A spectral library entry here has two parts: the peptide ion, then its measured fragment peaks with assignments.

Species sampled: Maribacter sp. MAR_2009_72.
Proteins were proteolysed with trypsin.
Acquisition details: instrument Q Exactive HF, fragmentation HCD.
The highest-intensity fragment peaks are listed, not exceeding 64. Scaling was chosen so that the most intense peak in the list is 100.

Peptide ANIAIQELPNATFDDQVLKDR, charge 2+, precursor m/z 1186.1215
[2002.993,5]  [2002.022,4] [y17]  [1888.943,12] [y16]  [1871.915,9] [y16-NH3]  [1846.906,22]  [1828.871,4]  [1760.885,13] [y15]  [1722.771,4]  [1631.838,18] [y14]  [1602.769,7]
[1556.739,4]  [1518.756,100] [y13]  [1501.735,8] [y13-NH3]  [1487.750,20]  [1421.698,5] [y12]  [1344.661,5]  [1236.630,8] [y10]  [1226.637,5]  [1177.573,10]  [1177.056,7]
[1135.575,5] [y9]  [1127.567,9]  [1038.999,6]  [1014.484,10]  [988.496,6]  [979.463,4]  [923.952,38]  [914.950,5]  [885.445,10]  [873.480,13] [y7]
[853.484,6] [b8]  [836.441,5]  [758.454,12] [y6]  [748.386,5]  [740.391,15] [b7]  [723.365,9] [b7-NH3]  [649.314,10]  [531.324,5] [y4]  [525.200,4]  [521.221,7]
[507.194,6]  [483.293,9] [b5]  [466.265,4] [b5-NH3]  [444.245,7]  [442.229,4] [int(AIQE)]  [438.269,4]  [418.239,4] [y3]  [406.195,6]  [396.159,7]  [378.148,7]
[371.193,9] [int(IQE)]  [370.209,24] [b4]  [360.157,8]  [353.182,6] [b4-NH3]  [299.172,22] [b3]  [295.111,11]  [291.167,9]  [290.145,4] [y2]  [267.117,10]  [258.108,4] [int(QE)]
[219.113,4]  [186.088,10] [b2]  [175.119,5] [y1]  [168.743,5]
How sure: 99%